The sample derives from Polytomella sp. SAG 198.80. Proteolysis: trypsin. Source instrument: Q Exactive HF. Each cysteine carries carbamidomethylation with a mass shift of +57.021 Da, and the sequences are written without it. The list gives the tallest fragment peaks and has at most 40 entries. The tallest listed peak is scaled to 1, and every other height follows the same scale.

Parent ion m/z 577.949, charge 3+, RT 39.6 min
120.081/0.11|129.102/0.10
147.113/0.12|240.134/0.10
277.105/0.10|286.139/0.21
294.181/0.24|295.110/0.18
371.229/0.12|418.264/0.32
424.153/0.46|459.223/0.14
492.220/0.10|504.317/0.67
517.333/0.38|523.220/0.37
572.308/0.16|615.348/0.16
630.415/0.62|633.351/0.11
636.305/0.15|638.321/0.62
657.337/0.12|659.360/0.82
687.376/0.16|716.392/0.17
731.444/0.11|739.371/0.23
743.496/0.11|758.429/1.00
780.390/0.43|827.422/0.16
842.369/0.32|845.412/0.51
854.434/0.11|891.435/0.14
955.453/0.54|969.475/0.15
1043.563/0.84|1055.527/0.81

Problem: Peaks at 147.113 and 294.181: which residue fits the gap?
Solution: The separation is 147.068, consistent with phenylalanine (F) at residue mass 147.068.

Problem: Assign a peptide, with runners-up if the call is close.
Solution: M[Oxidation]FEVLTSQM[Oxidation]EPLFK
How sure: 0.99

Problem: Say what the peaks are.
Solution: 147.113 (y1+), 294.181 (y2+), 504.317 (y4+), 780.390 (y6+), 295.110 (b2+), 424.153 (b3+), 523.220 (b4+), 636.305 (b5+), 129.102 (y1-H2O+), 615.348 (y5-H2O+), 716.392 (y6-CH4SO+), 459.223 (b4-CH4SO+), 572.308 (b5-CH4SO+), 120.081 (imm(F))
Probable co-eluting peptide: IGDIVGAGWIR [z=2] - 286.139 (b3+), 659.360 (y6+), 758.429 (y7+), 1043.563 (y10+)